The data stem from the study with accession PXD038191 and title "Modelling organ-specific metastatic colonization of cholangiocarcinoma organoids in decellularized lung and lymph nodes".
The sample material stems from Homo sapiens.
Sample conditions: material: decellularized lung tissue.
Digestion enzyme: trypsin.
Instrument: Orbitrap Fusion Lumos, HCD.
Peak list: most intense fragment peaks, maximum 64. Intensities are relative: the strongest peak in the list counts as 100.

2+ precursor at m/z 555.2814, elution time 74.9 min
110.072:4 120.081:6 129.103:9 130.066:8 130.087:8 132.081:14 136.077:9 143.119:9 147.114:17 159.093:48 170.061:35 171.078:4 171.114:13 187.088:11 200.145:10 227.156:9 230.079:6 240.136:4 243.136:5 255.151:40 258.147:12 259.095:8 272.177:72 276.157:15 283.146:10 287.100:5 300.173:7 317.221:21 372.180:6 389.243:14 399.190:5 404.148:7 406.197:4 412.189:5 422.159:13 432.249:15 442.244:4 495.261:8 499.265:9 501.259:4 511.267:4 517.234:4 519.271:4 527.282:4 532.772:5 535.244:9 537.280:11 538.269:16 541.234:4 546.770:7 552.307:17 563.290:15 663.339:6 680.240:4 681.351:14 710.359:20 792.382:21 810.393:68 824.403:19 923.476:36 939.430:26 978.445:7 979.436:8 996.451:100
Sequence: WIQ(+0.98)EYLEK
Probability correct: 99%
Competing matches: none close
Modifications: deamidation on Q3 | Theoretical neutral mass: 1108.5441 Da | Mass error: +3.8 ppm | Share of listed intensity explained: 47% | Cleavages seen: 7 of 7 | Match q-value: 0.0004 | Neutral mass: 1108.548 Da | Residues whose order the peaks leave open: none
Identified fragments: 129.103 [y1-H2O+], 130.087 [y1-NH3+], 136.077 [imm. Y], 147.114 [y1+], 159.093 [imm. W], 243.136 [int(IQ(+0.98))], 258.147 [y2-H2O+], 259.095 [int(Q(+0.98)E)], 272.177 [a2+], 276.157 [y2+], 300.173 [b2+], 372.180 [int(IQ(+0.98)E)], 389.243 [y3+], 404.148 [int(Q(+0.98)EY-H2O)], 406.197 [int(EYL)], 412.189 [b3-NH3+], 422.159 [int(Q(+0.98)EY)], 535.244 [int(IQ(+0.98)EY)], 541.234 [b4-NH3+], 546.770 [precursor-NH3++], 552.307 [y4+], 663.339 [y5-H2O+], 681.351 [y5+], 792.382 [y6-H2O+], 810.393 [y6+], 923.476 [y7+]